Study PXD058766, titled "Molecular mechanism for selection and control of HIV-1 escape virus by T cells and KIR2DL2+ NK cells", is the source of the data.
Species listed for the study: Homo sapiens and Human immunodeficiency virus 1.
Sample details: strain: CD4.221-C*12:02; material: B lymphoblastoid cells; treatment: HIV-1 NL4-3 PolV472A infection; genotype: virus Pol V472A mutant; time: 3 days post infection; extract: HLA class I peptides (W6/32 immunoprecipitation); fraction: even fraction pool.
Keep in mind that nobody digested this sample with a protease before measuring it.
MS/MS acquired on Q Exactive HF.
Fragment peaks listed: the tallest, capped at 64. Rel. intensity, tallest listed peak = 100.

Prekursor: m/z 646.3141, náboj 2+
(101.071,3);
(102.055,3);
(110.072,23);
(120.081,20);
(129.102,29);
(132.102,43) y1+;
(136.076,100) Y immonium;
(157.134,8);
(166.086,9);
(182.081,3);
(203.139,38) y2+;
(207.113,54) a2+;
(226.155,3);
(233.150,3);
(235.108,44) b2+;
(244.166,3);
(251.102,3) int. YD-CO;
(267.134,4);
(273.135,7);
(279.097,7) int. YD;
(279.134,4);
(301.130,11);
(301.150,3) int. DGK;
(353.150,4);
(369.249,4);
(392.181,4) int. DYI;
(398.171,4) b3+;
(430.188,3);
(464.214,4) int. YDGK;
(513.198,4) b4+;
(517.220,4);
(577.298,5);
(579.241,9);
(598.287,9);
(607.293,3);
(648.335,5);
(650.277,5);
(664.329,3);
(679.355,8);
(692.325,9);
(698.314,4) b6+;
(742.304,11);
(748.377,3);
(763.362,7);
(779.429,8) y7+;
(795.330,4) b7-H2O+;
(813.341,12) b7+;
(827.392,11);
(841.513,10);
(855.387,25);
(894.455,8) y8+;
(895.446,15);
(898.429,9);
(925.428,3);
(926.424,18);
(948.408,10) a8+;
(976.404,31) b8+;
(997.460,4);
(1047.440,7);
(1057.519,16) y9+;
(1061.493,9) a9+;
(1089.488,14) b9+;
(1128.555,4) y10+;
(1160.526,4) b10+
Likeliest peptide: YAYDGKDYIAL
Confidence: about even, 50%
Next best: YAYDGKDYLAL (about even, 50%)